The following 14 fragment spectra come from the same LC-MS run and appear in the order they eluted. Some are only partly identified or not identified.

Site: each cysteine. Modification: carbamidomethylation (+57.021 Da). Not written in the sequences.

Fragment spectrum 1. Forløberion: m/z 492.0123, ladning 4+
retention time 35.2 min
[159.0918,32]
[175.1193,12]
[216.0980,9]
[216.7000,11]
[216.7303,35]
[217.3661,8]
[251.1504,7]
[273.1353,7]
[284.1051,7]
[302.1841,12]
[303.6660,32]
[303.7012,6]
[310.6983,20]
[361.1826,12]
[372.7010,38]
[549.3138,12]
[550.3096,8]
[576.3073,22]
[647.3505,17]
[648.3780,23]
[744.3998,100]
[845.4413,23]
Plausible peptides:
1) LLHGQVATNWTPASKADR (90%)
Bonds covered: 8 of 17
Peaks accounted for:
159.09: W immonium
175.12: y1
216.10: internal TN
251.15: internal LH
361.18: y3
372.70: y7++
549.31: b5
576.31: y5
647.35: y6
648.38: b6
744.40: y7
845.44: y8

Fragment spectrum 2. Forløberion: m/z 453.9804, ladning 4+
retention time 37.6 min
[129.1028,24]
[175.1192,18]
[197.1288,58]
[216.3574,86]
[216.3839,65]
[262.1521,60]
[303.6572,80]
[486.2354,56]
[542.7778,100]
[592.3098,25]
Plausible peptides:
1) ELGGLCVIGTERHESR (90%)
Bonds covered: 5 of 15
Peaks accounted for:
175.12: y1
262.15: y2
486.24: y8++
542.78: y9++
592.31: y10++

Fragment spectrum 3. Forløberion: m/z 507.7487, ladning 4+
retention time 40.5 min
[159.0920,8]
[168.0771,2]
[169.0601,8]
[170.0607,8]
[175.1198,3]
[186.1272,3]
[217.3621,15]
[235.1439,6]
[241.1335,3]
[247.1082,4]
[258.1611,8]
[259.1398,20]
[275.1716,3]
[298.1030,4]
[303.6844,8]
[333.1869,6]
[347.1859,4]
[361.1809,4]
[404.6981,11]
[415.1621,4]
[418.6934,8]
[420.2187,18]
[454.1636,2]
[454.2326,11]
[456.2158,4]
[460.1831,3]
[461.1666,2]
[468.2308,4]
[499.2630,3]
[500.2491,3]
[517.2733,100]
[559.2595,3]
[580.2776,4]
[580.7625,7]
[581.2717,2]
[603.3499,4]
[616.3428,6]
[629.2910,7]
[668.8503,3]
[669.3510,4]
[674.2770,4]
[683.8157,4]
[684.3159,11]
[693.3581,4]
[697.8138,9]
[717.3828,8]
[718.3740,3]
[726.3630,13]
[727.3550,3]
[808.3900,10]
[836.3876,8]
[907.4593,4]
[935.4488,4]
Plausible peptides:
1) QGEYVDLCRGPHVPSTGR (90%)
Bonds covered: 8 of 17
Peaks accounted for:
168.08: b2-H2O
169.06: b2-NH3
175.12: y1
259.14: y5++
298.10: b3-NH3
333.19: y3
420.22: y4
454.23: y9++
460.18: b4-H2O
461.17: b4-NH3
499.26: y5-H2O
500.25: y5-NH3
517.27: y5
559.26: b5-H2O
580.76: b10-H2O++
616.34: y6
629.29: b11-H2O++
668.85: y12++
669.35: y12++ isotope
674.28: b6-H2O
697.81: b12-H2O++
726.36: y13++
907.46: y9

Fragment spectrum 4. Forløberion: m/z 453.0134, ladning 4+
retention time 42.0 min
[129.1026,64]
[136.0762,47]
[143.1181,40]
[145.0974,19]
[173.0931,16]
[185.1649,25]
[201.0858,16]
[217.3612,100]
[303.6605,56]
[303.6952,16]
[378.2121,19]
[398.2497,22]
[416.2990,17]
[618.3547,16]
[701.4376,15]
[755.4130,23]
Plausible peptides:
1) IRQITTDLLHSDLRK (90%)
Bonds covered: 4 of 14
Peaks accounted for:
129.10: y1-H2O
378.21: y6++
398.25: b3
416.30: y3
618.35: y5
755.41: y6

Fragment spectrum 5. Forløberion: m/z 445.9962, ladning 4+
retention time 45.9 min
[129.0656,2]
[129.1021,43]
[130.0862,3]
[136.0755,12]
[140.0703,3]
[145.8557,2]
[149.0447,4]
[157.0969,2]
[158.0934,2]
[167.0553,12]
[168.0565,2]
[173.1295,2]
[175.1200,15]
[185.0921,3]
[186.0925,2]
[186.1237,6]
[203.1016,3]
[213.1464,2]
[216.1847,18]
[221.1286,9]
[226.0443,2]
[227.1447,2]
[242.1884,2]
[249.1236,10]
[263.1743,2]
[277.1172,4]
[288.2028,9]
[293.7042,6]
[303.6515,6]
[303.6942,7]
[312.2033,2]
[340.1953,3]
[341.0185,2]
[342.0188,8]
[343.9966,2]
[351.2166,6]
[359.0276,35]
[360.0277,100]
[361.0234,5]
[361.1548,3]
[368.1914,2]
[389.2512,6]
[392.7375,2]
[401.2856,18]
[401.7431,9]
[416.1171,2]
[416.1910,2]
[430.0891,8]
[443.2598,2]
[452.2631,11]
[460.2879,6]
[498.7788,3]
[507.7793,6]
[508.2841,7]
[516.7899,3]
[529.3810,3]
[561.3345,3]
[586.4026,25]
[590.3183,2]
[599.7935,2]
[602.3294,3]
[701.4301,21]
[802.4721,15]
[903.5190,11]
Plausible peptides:
1) LKAGMTFETTDGKLIR (99%)
Bonds covered: 11 of 15
Peaks accounted for:
158.09: y1-NH3
175.12: y1
242.19: b2
288.20: y2
293.70: y5++
351.22: y6++
361.15: internal AGMT
392.74: y7-H2O++
401.29: y3
401.74: y7++
443.26: y8-H2O++
452.26: y8++
507.78: y9-H2O++
508.28: y9-NH3++
516.79: y9++
529.38: y4
586.40: y5
590.32: y10++
602.33: b6
701.43: y6
802.47: y7
903.52: y8

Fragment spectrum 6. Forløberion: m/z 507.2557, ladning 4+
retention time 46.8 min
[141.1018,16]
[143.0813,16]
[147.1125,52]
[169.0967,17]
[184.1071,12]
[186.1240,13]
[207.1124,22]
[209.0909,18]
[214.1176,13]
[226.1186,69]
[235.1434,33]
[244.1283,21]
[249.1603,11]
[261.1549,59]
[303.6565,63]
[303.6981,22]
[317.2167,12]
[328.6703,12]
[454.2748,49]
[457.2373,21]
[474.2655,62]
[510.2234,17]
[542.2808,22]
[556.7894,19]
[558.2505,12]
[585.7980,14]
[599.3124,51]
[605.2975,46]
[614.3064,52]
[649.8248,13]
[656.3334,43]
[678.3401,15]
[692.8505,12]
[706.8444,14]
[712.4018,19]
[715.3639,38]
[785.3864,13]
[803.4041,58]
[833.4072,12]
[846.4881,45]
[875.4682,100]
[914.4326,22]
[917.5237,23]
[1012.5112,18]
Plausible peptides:
1) DKGAGEFKYVQFSDHGIK (90%)
Bonds covered: 8 of 17
Peaks accounted for:
147.11: y1
226.12: b2-H2O
244.13: b2
317.22: y3
328.67: y6++
454.27: y4
558.25: b6
656.33: y6
785.39: y7-H2O
803.40: y7
833.41: b8
914.43: y8-NH3
1012.51: y9-H2O

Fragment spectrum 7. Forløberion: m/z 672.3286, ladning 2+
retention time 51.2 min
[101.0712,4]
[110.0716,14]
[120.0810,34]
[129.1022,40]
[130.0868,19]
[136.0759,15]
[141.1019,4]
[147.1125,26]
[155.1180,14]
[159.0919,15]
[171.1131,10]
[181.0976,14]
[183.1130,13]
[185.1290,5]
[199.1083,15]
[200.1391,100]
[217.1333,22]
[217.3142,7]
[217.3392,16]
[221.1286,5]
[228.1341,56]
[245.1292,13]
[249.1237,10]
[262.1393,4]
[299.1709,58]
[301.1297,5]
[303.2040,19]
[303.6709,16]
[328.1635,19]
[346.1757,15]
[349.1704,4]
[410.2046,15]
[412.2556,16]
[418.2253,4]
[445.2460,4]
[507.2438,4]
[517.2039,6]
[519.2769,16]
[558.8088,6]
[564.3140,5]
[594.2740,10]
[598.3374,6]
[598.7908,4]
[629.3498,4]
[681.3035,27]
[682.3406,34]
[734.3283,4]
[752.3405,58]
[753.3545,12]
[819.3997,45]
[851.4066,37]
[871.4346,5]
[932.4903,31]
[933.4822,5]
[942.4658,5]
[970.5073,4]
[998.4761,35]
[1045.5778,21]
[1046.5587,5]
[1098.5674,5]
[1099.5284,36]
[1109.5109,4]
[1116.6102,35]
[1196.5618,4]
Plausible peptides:
1) FPTFVASSGTSDK (99%)
Bonds covered: 11 of 12
Peaks accounted for:
120.08: F immonium
129.10: y1-H2O
130.09: y1-NH3
147.11: y1
217.13: a2
245.13: b2
262.14: y2
328.16: b3-H2O
346.18: b3
349.17: y3
445.25: internal PTFV
507.24: y5
594.27: y6
598.79: y12++
681.30: y7
734.33: y8-H2O
752.34: y8
819.40: b8-H2O
851.41: y9
998.48: y10
1099.53: y11
1196.56: y12

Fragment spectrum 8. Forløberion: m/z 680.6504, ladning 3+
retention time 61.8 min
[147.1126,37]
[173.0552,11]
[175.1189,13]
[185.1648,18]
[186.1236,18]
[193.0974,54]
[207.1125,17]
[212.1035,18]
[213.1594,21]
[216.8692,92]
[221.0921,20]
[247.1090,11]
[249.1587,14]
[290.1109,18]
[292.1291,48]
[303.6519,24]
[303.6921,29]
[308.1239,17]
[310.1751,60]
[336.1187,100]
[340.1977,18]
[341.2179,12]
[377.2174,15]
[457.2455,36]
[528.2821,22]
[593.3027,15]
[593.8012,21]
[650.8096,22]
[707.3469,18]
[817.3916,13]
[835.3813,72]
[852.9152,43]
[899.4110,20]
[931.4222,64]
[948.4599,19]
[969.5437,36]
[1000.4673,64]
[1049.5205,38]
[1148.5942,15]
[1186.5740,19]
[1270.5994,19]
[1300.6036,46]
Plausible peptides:
1) DGYAGYIDGKTNQEAFYK (99%)
Bonds covered: 12 of 17
Peaks accounted for:
147.11: y1
173.06: b2
186.12: internal GK
193.10: internal GY-CO
221.09: internal GY
292.13: internal GYA
308.12: a3
310.18: y2
336.12: b3
457.25: y3
528.28: y4
593.30: y10++
593.80: y10++ isotope
650.81: y11++
707.35: y12++
817.39: y14++
852.92: y15++
899.41: y7
1000.47: y8
1300.60: y11

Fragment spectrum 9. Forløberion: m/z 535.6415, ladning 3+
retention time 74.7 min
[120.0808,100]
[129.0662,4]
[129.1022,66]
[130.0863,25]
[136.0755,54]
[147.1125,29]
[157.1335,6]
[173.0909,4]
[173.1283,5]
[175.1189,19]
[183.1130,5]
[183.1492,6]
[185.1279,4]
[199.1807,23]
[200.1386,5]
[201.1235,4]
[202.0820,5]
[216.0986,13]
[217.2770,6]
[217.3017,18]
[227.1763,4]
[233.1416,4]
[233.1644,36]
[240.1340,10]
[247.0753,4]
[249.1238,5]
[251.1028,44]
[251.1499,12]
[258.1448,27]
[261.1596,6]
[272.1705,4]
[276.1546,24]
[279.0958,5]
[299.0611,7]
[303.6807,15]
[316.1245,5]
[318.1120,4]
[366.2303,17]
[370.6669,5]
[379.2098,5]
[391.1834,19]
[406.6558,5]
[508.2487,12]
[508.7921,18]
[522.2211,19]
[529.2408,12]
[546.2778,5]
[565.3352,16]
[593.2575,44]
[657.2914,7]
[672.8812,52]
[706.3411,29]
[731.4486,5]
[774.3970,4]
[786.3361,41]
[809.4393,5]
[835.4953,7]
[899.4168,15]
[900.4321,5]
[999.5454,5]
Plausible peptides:
1) FLSQLGIDSLTVRR (90%)
Bonds covered: 5 of 13
Peaks accounted for:
120.08: F immonium
175.12: y1
233.16: a2
261.16: b2
366.23: y6++
508.79: y9++
565.34: y10++
672.88: y12++
731.45: y6
999.55: y9-NH3

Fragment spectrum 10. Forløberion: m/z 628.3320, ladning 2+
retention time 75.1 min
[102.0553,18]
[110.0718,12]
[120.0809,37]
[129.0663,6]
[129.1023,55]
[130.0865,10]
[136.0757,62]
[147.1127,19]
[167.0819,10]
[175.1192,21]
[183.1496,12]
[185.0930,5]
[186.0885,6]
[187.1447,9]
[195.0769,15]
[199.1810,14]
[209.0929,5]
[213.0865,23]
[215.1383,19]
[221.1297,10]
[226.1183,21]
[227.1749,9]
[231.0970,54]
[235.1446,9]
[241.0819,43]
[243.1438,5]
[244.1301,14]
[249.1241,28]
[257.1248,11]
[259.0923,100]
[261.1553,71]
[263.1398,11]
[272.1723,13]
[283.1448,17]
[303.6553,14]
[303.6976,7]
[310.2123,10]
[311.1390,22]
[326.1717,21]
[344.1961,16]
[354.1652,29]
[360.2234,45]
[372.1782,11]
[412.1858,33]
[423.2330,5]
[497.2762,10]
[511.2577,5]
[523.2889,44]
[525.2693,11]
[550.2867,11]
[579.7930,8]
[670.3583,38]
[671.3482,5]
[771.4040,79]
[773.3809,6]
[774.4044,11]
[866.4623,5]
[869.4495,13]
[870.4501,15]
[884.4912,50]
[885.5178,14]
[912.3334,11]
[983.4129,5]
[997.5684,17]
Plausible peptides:
1) EEILTFYVNK (99%)
Bonds covered: 8 of 9
Peaks accounted for:
102.06: a1
120.08: F immonium
129.10: y1-H2O
130.09: y1-NH3
136.08: Y immonium
147.11: y1
187.14: internal LT-CO
199.18: internal IL-CO
215.14: internal LT
221.13: internal TF-CO
227.17: internal IL
231.10: a2
235.14: internal YV-CO
241.08: b2-H2O
243.14: y2-H2O
244.13: y2-NH3
249.12: internal TF
259.09: b2
261.16: y2
263.14: internal YV
283.14: internal FY-CO
311.14: internal FY
354.17: b3-H2O
360.22: y3
372.18: b3
412.19: internal TFY
511.26: internal TFYV
523.29: y4
525.27: internal LTFY
670.36: y5
771.40: y6
884.49: y7
997.57: y8

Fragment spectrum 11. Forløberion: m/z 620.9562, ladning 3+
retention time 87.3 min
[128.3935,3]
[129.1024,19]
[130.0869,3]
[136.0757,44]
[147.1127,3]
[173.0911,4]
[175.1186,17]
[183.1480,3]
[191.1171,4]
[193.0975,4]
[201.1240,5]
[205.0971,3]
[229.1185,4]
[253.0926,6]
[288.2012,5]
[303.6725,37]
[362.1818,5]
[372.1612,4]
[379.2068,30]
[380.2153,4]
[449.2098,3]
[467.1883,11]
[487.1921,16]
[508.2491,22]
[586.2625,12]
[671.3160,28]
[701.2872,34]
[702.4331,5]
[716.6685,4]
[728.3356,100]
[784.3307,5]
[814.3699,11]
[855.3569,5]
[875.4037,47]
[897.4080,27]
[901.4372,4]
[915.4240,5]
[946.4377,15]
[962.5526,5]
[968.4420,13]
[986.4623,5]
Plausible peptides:
1) [Gln->pyro-Glu]-QGPTYVKDFNYENFR (55%)
2) [Gln->pyro-Glu]-QGPTYVKDNFYENFR (5%)
Peaks accounted for, taking the likeliest candidate:
136.08: Y immonium
175.12: y1
728.34: y5
875.40: y14++

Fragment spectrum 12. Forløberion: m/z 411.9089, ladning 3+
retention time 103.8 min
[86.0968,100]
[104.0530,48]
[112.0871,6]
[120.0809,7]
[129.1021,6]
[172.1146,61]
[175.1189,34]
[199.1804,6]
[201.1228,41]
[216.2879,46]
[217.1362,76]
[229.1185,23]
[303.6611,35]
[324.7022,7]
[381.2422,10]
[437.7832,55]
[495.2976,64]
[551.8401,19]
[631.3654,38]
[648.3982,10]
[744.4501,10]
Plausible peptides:
1) MIDLLGFLRR (99%)
Bonds covered: 6 of 9
Peaks accounted for:
86.10: L/I immonium
104.05: M immonium
112.09: R-NH3 immonium
120.08: F immonium
175.12: y1
201.12: internal ID-CO
217.14: a2
229.12: internal ID
324.70: y5++
381.24: y6++
437.78: y7++
495.30: y8++
551.84: y9++
631.37: y5-NH3
648.40: y5
744.45: y6-NH3

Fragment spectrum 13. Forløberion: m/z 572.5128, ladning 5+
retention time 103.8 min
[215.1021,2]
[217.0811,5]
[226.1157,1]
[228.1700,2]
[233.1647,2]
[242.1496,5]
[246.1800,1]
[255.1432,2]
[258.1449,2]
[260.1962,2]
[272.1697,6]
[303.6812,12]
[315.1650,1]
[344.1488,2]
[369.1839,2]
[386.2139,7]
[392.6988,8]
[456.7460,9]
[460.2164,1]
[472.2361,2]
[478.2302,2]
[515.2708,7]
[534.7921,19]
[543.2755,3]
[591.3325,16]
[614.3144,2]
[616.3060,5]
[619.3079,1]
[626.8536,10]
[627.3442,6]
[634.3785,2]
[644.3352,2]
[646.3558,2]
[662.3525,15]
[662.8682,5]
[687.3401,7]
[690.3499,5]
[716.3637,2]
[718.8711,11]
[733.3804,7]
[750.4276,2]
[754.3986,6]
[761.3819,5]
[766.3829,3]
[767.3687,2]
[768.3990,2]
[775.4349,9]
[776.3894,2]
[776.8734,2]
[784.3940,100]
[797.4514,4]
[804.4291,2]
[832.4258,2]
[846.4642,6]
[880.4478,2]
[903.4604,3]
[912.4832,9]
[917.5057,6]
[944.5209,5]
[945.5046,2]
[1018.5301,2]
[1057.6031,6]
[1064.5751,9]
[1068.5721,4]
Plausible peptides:
1) ALSDKFIAAFKEDVAALGVKPATENPR (99%)
Bonds covered: 17 of 26
Peaks accounted for:
215.10: internal DV
228.17: internal VK
242.15: internal VAA
255.14: y2-NH3
258.14: b5++
272.17: y2
386.21: y3
392.70: y7++
456.75: y8++
472.24: internal KEDV
478.23: internal SDKF
534.79: y10++
591.33: y11++
616.31: y5
626.85: y12++
644.34: b6-H2O
662.35: b6
687.34: y6
718.87: b13++
766.38: y7-H2O
767.37: y7-NH3
768.40: b14++
775.43: b7
784.39: y7
846.46: b8
912.48: y8
917.51: b9
1064.58: b10
1068.57: y10

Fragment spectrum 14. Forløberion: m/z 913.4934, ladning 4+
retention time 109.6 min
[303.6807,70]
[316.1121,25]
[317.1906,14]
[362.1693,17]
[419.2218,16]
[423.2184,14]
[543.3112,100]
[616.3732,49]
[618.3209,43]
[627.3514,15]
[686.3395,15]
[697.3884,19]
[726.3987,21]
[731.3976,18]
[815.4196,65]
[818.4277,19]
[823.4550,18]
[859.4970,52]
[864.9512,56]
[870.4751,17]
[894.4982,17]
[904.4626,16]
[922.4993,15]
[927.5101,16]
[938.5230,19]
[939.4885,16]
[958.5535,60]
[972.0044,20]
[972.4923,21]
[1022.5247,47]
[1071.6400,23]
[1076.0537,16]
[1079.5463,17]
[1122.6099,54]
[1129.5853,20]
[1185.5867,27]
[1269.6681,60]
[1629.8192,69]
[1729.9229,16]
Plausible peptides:
1) VLINNKQGAIDNLTLTDVVGEDQEIVKDSLVAAR (90%)
Bonds covered: 12 of 33
Peaks accounted for:
317.19: y3
616.37: y6
697.39: b13++
731.40: y7
815.42: y15++
859.50: y8
864.95: y16++
938.52: b9
958.55: y9
972.00: y18++
1022.52: y19++
1071.64: y10
1129.59: y21++
1629.82: y15
1729.92: b33-H2O++

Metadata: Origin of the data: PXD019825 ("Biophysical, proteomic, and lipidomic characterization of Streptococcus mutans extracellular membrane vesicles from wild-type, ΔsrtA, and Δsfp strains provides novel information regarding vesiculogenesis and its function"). organism=Streptococcus mutans serotype C. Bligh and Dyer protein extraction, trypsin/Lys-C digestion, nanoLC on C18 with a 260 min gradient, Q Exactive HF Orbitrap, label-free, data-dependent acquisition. Sample details: material: cytoplasmic membrane; medium: Terleckyj defined medium; genotype: wild type. Proteolysis: trypsin. The mass spectrometer used for acquisition was Q Exactive HF.